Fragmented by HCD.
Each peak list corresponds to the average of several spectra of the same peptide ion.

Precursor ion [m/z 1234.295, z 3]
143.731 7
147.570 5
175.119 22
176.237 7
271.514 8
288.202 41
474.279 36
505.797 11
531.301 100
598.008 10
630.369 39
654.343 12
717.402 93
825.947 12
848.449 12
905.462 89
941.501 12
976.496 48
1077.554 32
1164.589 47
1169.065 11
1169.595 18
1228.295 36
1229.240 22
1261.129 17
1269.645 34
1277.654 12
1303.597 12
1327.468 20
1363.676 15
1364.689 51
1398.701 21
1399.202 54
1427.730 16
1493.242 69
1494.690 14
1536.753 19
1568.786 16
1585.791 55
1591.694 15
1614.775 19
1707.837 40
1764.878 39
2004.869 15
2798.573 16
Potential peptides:
1. ESGPALVKPTQTLTLTC[+57.0215]TFSGFSLSTAGMSVGWIR [90%]
PTMs: carbamidomethylation on C17 | Elemental formula: C164H262N42O51S2 | Calculated mass: 3699.8641 Da | Bonds covered: 15 of 34 | Order not fixed by the main ion series: E1-V7, K8-S20, G21-F22
Matched peaks: 531.301 [y4], 717.402 [y6], 905.462 [y8], 1585.791 [b31 2+], 1399.202 [b27 2+ isotope], 1364.689 [y13], 976.496 [y9], 1164.589 [y11], 288.202 [y2], 630.369 [y5], 474.279 [y3], 1228.295 [prec-H2O 3+], 1077.554 [y10], 175.119 [y1], 1398.701 [b27 2+], 1568.786 [y15], 1277.654 [y12], 848.449 [y7], 654.343 [b7]